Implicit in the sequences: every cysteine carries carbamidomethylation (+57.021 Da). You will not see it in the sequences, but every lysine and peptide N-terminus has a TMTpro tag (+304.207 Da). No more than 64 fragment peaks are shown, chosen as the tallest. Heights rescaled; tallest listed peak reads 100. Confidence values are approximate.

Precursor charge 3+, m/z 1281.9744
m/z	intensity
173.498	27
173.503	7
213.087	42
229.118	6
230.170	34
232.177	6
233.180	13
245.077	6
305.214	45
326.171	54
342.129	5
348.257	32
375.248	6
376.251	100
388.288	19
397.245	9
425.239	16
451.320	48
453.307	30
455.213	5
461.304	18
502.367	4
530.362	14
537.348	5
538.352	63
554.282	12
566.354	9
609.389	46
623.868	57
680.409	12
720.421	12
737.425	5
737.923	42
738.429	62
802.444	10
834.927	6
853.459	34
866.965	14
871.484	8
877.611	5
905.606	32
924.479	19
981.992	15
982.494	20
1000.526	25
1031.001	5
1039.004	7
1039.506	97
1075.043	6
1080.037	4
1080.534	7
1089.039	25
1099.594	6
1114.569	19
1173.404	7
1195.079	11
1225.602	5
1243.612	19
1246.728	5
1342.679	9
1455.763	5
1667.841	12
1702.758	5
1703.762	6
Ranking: {"APKPEDIDEEDDDVPDLVENFDEASK": "99%"}
Modifications: only the fixed ones
Molecular formula: C148[13C]21H262N32[15N]6O62
Theoretical neutral mass: 3842.9043 Da
Bonds covered: 22 of 25
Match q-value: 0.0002
From protein: Transcription factor BTF3 (Btf3l4, A0ABK0LKW9)
Organism: Rattus norvegicus
Order taken from the database: P2-K3, P4-E5, P15-D16
Assigned peaks:
  451.32 y1
  538.35 y2
  609.39 y3
  738.43 y4
  853.46 y5
  1000.53 y6
  1114.57 y7
  1243.61 y8
  1342.68 y9
  1455.76 y10
  1667.84 y12
  376.25 b1
  905.61 b3
  453.31 b3++
  566.35 b5++
  1246.73 b6
  623.87 b6++
  680.41 b7++
  737.92 b8++
  802.44 b9++
  866.97 b10++
  924.48 b11++
  981.99 b12++
  1039.51 b13++
  1089.04 b14++
  1195.08 b16++
  720.42 y4-H2O
  1225.60 y8-H2O
  1031.00 b13-NH3++
  1080.04 b14-H2O++
  1080.53 b14-NH3++
  348.26 a1
  877.61 a3
  213.09 int(PD)
  229.12 int(DI)
  245.08 int(ED)
  326.17 int(PDL)
  342.13 int(PED)
  425.24 int(VPDL)
  455.21 int(PEDI)
  502.37 int(PK-CO)
  530.36 int(PK)
  554.28 int(PDLVE)
  871.48 int(PKPED)
  305.21 cleaved tag
  982.49 b12++ 13C

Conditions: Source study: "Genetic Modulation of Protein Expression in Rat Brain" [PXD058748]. The specimen is from Rattus norvegicus. Recorded for this sample: material: whole brain. The protein sample was treated with trypsin for digestion. Mass spectrometer: Orbitrap Fusion. Fragmentation method: HCD.